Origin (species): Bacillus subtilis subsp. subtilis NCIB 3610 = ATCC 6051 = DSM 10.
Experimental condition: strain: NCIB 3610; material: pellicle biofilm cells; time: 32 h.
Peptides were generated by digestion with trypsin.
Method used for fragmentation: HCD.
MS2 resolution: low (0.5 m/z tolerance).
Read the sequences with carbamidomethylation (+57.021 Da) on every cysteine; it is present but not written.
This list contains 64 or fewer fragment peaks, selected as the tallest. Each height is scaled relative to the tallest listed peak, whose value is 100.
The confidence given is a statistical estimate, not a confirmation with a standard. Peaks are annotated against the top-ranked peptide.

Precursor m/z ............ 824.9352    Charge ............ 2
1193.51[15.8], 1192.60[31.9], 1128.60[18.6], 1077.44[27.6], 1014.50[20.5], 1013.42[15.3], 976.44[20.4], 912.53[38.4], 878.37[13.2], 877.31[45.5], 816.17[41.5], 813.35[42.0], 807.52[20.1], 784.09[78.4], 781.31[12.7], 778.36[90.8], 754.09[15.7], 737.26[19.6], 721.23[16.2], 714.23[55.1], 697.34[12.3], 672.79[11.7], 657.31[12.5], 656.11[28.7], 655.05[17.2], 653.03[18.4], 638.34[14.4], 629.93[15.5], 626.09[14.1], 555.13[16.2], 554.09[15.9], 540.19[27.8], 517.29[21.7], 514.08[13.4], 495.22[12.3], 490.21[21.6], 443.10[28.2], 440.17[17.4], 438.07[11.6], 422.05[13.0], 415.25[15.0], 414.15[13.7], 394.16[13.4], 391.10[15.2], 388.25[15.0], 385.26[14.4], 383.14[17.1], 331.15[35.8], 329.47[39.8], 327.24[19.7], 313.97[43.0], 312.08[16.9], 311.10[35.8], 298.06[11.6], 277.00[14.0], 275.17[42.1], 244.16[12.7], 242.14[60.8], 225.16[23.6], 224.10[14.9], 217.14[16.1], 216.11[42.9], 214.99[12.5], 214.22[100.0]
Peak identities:
a2 214.22
b2-H2O 224.10
b2-NH3 225.16
b2 242.14
y2 275.17
b3-H2O 311.10
y3 388.25
b4-NH3 440.17
y4 517.29
b5-NH3 555.13
y6 721.23
y7 778.36
precursor-H2O++ 816.17
y8 877.31
y8 13C 878.37
y9 976.44
y10 1077.44
y11 1192.60
y11 13C 1193.51
Best candidate: QLSQDTVVGGM(ox)EIKK [very strong]
PTMs: oxidation on M11
Molecular formula: C69H121N19O25S
Precursor error: +3.4 ppm
Intensity explained: 40%
Bond coverage: 10 of 14
Species: Bacillus subtilis
Neutral mass: 1647.856 Da